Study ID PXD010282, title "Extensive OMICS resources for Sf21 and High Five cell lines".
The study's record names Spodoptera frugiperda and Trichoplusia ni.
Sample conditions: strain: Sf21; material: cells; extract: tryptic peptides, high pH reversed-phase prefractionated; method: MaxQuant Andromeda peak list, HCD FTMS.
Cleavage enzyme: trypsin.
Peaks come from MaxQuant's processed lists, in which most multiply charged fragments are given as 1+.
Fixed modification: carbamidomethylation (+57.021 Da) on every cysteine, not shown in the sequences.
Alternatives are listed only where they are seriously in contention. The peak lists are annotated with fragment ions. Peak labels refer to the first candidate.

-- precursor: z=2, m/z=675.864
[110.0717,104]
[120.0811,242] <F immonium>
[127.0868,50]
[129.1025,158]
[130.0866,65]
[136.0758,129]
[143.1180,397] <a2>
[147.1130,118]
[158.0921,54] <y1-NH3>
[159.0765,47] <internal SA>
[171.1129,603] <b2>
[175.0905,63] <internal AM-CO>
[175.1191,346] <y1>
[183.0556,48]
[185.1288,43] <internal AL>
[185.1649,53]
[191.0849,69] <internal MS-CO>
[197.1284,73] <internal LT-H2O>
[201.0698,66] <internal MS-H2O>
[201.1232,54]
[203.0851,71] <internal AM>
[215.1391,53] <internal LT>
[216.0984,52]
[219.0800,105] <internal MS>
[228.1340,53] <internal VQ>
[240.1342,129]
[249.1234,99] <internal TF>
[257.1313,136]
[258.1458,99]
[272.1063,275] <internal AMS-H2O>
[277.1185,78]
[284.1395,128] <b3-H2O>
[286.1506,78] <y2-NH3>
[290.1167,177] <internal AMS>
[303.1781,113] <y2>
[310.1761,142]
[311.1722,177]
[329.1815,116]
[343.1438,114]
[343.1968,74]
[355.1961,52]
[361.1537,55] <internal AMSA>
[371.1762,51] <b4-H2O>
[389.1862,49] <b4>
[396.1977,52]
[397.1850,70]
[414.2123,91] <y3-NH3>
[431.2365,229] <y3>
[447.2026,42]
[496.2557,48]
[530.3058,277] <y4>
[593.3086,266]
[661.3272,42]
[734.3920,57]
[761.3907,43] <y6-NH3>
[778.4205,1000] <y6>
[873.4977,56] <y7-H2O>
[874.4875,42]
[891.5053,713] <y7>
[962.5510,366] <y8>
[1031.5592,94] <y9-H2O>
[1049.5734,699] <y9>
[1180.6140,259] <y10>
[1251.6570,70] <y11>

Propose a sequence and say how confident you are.
#1 VAMSALTFVQQR, probability 0.99

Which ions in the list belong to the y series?
y1, y2, y3, y4, y6, y7, y8, y9, y10 and y11.